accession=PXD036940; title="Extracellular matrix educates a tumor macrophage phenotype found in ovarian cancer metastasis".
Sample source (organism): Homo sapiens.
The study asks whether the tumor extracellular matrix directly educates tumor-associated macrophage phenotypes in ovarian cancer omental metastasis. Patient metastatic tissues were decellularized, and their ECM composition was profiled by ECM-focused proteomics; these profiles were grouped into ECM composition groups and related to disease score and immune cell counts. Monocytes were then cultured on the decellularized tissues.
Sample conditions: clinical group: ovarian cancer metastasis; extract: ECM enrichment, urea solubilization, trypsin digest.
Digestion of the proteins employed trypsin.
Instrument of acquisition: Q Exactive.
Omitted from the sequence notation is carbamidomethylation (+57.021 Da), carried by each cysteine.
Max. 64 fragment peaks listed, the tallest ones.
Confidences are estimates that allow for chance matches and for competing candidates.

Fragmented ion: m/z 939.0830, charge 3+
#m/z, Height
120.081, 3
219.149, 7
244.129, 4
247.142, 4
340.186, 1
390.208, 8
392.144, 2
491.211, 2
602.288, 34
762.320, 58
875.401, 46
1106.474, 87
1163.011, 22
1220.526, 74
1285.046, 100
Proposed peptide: VFEDLSDEAERDEYELLCPDNTR
P(correct): 0.90
Modified residues: only the fixed ones
Calculated monoisotopic mass: 2814.2290 Da
Mass error: -0.7 ppm
Intensity explained: 99%
Bond coverage: 8 of 22
Organism: Homo sapiens
Neutral mass: 2814.227 Da
Marked peaks: 1285.046 y21^2, 1106.474 y18^2, 1220.526 y20^2, 762.320 y6, 875.401 y7, 602.288 y5, 1163.011 y19^2, 390.208 y3, 219.149 a2, 247.142 b2, 120.081 F immonium, 491.211 b4, 392.144 int(FED)